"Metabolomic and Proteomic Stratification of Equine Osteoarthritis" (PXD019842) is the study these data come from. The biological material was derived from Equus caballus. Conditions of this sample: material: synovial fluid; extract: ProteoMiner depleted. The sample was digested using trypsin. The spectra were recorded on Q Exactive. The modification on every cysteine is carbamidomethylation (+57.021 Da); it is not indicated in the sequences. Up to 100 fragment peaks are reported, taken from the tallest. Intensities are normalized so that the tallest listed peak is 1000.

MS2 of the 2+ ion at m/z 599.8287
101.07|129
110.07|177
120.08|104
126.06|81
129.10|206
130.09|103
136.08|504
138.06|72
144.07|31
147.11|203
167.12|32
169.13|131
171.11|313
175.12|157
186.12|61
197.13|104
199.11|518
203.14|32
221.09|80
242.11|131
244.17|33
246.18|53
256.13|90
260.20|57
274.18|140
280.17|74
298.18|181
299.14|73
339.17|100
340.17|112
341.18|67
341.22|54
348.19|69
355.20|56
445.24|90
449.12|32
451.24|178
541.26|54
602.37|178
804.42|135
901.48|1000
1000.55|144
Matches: {"TPVPSDIQVSR": "99%"}
PTMs: none; Error: +6.2 ppm; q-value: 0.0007; Taxon: Equus caballus; Observed mass: 1197.643 Da; Stretches of unproven order: T1-P2, S5-D6, I7-S10
Fragment annotation: 101.07 [immonium Q], 169.13 [int(PV-CO)], 171.11 [a(2)], 175.12 [y(1)], 197.13 [int(PV)], 199.11 [b(2)], 280.17 [b(3)-H2O], 298.18 [b(3)], 341.22 [int(IQV)], 451.24 [y(8)++], 541.26 [int(PSDIQ)], 602.37 [y(5)], 804.42 [y(7)], 901.48 [y(8)], 1000.55 [y(9)]